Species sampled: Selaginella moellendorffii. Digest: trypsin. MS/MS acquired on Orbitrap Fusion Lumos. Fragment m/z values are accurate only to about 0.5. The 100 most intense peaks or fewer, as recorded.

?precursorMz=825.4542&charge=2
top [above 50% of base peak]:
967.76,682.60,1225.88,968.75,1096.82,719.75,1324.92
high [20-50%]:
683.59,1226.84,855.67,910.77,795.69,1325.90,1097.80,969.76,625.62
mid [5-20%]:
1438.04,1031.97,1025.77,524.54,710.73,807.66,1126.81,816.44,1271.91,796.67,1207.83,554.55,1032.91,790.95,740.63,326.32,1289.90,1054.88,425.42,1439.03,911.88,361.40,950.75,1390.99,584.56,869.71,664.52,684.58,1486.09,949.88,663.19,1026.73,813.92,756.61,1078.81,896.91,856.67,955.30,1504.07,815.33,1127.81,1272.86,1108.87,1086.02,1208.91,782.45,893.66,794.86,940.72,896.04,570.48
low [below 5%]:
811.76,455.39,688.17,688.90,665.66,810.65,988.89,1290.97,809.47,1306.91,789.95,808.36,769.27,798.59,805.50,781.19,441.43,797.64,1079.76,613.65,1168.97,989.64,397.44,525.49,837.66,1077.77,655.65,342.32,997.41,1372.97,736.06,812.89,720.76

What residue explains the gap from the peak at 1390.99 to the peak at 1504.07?
The gap equals 113.08 and corresponds to leucine or isoleucine (L/I), which has a residue mass of 113.08.

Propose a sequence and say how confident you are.
LVIVEEGDIGTYTIK
Assignment confidence: 99%

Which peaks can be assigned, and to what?
* 361.40 = y3+
* 524.54 = y4+
* 625.62 = y5+
* 682.60 = y6+
* 795.69 = y7+
* 910.77 = y8+
* 967.76 = y9+
* 1096.82 = y10+
* 1225.88 = y11+
* 613.65 = y11++
* 1324.92 = y12+
* 663.19 = y12++
* 1438.04 = y13+
* 719.75 = y13++
* 769.27 = y14++
* 326.32 = b3+
* 425.42 = b4+
* 554.55 = b5+
* 740.63 = b7+
* 855.67 = b8+
* 1025.77 = b10+
* 1126.81 = b11+
* 1289.90 = b12+
* 1390.99 = b13+
* 1504.07 = b14+
* 664.52 = y6-H2O+
* 893.66 = y8-NH3+
* 1078.81 = y10-H2O+
* 1207.83 = y11-H2O+
* 1306.91 = y12-H2O+
* 710.73 = y13-H2O++
* 837.66 = b8-H2O+
* 950.75 = b9-H2O+
* 1108.87 = b11-H2O+
* 1271.91 = b12-H2O+
* 1372.97 = b13-H2O+
* 1486.09 = b14-H2O+
* 397.44 = a4+
* 655.65 = a6+
* 940.72 = a9+
* 525.49 = y4+ M+1
* 796.67 = y7+ M+1
* 856.67 = b8+ M+1
* 911.88 = y8+ M+1
* 1026.73 = b10+ M+1
* 1097.80 = y10+ M+1
* 1127.81 = b11+ M+1
* 1208.91 = y11-H2O+ M+1
* 1226.84 = y11+ M+1
* 1272.86 = b12-H2O+ M+1
* 1290.97 = b12+ M+1
* 1325.90 = y12+ M+1
* 1439.03 = y13+ M+1

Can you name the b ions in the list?
b3, b4, b5, b7, b8, b10, b11, b12, b13 and b14.

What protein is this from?
NmrA-like domain-containing protein (SELMODRAFT_269122, D8SSR4), residues 185 to 199; it is shared, with other genes numbering 1.